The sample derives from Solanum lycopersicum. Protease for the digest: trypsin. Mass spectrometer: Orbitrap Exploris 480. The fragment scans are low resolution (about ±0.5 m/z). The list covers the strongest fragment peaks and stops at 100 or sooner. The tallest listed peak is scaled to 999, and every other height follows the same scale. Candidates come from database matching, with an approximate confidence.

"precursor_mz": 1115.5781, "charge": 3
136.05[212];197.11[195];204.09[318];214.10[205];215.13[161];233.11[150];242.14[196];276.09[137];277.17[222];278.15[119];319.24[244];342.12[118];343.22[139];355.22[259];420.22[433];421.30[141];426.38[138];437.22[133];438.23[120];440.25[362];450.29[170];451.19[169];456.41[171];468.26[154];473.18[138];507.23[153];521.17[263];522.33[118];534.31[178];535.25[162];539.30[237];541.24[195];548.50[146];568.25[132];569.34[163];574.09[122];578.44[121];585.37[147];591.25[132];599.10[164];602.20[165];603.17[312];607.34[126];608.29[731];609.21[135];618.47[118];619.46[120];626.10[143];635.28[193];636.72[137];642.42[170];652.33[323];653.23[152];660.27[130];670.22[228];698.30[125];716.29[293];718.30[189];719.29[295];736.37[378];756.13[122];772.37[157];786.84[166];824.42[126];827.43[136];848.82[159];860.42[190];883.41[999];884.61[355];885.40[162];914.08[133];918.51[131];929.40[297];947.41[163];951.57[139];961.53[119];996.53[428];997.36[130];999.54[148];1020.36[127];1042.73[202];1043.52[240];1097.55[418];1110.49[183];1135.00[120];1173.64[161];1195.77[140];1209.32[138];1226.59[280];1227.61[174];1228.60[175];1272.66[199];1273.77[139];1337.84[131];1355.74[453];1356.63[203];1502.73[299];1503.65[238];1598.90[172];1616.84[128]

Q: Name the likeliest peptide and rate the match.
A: QLLLTTPGLGDYISGSILFEETLFQSTTDGK
Match probability: 0.99

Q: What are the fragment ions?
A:
- 204.09: y(2)
- 319.24: y(3)
- 420.22: y(4)
- 521.17: y(5)
- 608.29: y(6)
- 736.37: y(7)
- 883.41: y(8)
- 996.53: y(9)
- 1097.55: y(10)
- 1226.59: y(11)
- 1355.74: y(12)
- 1502.73: y(13)
- 242.14: b(2)
- 355.22: b(3)
- 468.26: b(4)
- 569.34: b(5)
- 824.42: b(8)
- 1272.66: b(12)
- 1616.84: b(16)
- 591.25: y(6)-NH3
- 718.30: y(7)-H2O
- 719.29: y(7)-NH3
- 450.29: b(4)-H2O
- 652.33: b(6)-H2O
- 214.10: a(2)
- 642.42: a(6)
- 136.05: immonium Y
- 421.30: y(4) M+1
- 522.33: y(5) M+1
- 609.21: y(6) M+1
- 653.23: b(6)-H2O M+1
- 997.36: y(9) M+1
- 1227.61: y(11) M+1
- 1273.77: b(12) M+1
- 1356.63: y(12) M+1
- 1503.65: y(13) M+1